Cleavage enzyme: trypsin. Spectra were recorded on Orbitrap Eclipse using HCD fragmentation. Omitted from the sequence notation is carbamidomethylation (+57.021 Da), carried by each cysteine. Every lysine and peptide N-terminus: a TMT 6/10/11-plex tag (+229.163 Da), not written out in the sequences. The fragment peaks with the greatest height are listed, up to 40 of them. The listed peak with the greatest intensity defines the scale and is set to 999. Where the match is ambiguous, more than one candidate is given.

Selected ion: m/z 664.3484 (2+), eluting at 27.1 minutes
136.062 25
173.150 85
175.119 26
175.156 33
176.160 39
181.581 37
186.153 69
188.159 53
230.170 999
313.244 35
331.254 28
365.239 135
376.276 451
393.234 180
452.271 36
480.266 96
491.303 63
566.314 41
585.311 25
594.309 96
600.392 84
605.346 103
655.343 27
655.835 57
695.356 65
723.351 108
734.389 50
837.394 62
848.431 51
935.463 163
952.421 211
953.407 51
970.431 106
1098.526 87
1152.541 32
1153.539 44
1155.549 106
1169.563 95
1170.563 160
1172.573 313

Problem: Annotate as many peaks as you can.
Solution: {"230.170": "cleaved tag", "376.276": "y1", "952.421": "b6", "393.234": "b1", "935.463": "y6", "365.239": "a1", "723.351": "b4", "605.346": "y3", "480.266": "b2", "594.309": "b3", "695.356": "a4", "491.303": "y2", "837.394": "b5", "655.835": "p-NH3^2+", "848.431": "y5", "734.389": "y4", "566.314": "a3", "452.271": "a2", "655.343": "p-H2O^2+"}

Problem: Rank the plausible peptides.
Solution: YSNENDK [high, 99%]